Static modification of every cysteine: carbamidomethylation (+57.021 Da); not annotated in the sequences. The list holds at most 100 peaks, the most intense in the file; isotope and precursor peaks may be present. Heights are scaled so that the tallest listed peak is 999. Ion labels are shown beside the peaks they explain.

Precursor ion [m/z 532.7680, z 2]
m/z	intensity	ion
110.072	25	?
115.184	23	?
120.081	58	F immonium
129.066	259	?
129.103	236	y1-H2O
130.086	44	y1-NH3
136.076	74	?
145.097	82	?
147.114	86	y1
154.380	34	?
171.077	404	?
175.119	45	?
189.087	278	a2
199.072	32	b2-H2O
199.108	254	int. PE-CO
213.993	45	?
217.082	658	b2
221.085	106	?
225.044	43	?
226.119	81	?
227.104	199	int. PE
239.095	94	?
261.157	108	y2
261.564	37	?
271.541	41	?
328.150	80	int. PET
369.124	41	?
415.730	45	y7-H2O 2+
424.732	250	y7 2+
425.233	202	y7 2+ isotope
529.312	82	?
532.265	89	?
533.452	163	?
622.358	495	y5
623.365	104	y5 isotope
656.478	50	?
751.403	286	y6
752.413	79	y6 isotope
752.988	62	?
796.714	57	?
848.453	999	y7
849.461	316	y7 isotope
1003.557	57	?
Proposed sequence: TDPETFLNK, 0.99
Theoretical neutral mass: 1063.5186 Da | Intensity explained: 71% | Source protein: EF-hand calcium-binding domain-containing protein 7 (EFCAB7, A8K855) | Location: 219-227 | Protein's organism: Homo sapiens

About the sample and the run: This sample is of Homo sapiens origin. The peptides come from proteins digested with trypsin. Fragmentation type: HCD.